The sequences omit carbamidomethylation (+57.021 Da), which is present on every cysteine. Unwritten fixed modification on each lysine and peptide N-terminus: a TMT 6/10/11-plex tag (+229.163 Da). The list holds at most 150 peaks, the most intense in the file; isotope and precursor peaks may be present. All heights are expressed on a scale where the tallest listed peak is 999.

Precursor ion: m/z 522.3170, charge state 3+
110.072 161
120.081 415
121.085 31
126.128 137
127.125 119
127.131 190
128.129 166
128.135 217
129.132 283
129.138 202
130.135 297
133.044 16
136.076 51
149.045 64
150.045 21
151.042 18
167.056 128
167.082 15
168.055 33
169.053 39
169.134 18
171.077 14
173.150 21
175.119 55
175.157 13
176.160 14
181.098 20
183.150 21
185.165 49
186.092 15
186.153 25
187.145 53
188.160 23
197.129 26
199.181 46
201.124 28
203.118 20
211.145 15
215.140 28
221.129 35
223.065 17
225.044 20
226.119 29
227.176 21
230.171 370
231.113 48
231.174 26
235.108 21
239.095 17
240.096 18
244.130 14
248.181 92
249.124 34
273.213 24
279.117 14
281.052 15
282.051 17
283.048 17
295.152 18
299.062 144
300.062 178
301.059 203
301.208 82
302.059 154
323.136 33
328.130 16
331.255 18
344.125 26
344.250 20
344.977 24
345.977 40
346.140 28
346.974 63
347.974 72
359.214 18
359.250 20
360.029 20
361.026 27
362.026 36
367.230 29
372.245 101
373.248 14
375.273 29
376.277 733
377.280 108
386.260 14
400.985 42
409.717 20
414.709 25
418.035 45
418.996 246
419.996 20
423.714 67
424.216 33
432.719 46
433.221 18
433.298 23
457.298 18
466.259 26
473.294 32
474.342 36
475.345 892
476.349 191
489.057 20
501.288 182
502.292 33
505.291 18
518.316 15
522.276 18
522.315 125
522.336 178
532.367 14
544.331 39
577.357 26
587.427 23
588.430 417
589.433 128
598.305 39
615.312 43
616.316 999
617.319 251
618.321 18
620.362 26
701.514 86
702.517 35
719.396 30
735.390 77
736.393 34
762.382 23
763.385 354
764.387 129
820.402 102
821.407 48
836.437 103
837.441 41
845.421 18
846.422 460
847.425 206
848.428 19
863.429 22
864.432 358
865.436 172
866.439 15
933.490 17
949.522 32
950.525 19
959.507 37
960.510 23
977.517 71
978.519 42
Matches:
  AAEN(deam)FTLLVK - 0.99
Calculated mass: 1563.9278 Da; Precursor error: +0.9 ppm; Explained intensity: 72%; Protein match: P2X purinoceptor 4 (P2rx4, Q9JJX6); Precursor neutral mass: 1563.929 Da
Explained peaks:
ion	m/z
b4	616.316
y2	475.345
y1	376.277
b6-H2O	846.422
y3	588.430
F immonium	120.081
cleaved tag	230.171
b6	864.432
b5	763.385
reporter	130.135
reporter	129.132
b4 13C	617.319
reporter	128.135
b6-H2O 13C	847.425
reporter	129.138
y2 13C	476.349
reporter	127.131
b3	501.288
b6 13C	865.436
reporter	128.129
reporter	126.128
b5 13C	764.387
y3 13C	589.433
p 3+	522.315
reporter	127.125
y1 13C	377.280
a6	836.437
b2	372.245
y4	701.514
b1	301.208
a5	735.390
b7	977.517
int TL-CO	187.145
int FT-H2O	231.113
int LL-CO	199.181
b7 13C	978.519
a6 13C	837.441
b4-H2O	598.305
b7-H2O	959.507
int FT-CO	221.129
y4 13C	702.517
int FT	249.124
a5 13C	736.393
b3 13C	502.292
a7	949.522
a3	473.294
F immonium 13C	121.085
int TL	215.140
int TL-H2O	197.129
cleaved tag 13C	231.174
a1	273.213
b7-H2O 13C	960.510
int LL	227.176
y1-NH3	359.250
a2	344.250
b6-H2O 13C2	848.428
a7 13C	950.525
b4 13C2	618.321
b6 13C2	866.439
b2 13C	373.248

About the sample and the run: Sample source (organism): Mus musculus. Recorded for this sample: strain: C57BL/6J; material: pancreatic islets.